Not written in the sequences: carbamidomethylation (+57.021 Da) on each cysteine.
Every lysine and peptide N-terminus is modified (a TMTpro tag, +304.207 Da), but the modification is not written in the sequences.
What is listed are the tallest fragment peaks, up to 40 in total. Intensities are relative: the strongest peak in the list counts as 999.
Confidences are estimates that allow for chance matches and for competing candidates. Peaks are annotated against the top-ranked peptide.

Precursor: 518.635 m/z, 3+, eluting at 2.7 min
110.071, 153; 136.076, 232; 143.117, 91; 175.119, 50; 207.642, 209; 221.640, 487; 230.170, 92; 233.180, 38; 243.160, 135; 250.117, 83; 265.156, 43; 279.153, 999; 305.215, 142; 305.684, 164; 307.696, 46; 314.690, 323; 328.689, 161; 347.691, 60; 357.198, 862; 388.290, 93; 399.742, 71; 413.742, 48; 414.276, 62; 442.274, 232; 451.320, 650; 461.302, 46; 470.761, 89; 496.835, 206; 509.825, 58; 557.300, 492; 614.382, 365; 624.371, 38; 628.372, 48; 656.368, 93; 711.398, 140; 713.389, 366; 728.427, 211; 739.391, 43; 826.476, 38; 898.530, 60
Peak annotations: {"y1": 451.320, "y2": 614.382, "y2^2+": 307.696, "y3": 728.427, "y5": 898.530, "b1": 442.274, "b1^2+": 221.640, "b2": 557.300, "b2^2+": 279.153, "b3": 656.368, "b3^2+": 328.689, "b4": 713.389, "b4^2+": 357.198, "b5": 826.476, "b5^2+": 413.742, "b6^2+": 470.761, "y3-17": 711.398, "a1": 414.276, "a3": 628.372, "immonium H": 110.071, "immonium Y": 136.076, "whole tag": 305.215}
Peptide call: HDVGLNYK (secure)
Intensity explained: 76%
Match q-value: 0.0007
Residues whose order the peaks leave open: none

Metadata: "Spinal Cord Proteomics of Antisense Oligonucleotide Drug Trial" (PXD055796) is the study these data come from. Source species: Homo sapiens. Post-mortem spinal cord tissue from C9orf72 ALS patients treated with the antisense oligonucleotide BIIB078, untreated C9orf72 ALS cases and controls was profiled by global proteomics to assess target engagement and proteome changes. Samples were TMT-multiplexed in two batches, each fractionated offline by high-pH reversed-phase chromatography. Urea lysis, LysC/trypsin digestion, HLB desalting, TMT labelling with a pooled internal standard per batch, high-pH reversed-phase offline fractionation, nano C18 180-min gradient, data-dependent HCD MS/MS on Orbitrap Astral. Conditions of this sample: run type: fraction series; material: spinal cord tissue; extract: high-pH reversed-phase peptide fraction; fraction: 86. The protease used was trypsin. Fragmentation: HCD; instrument: Orbitrap Astral.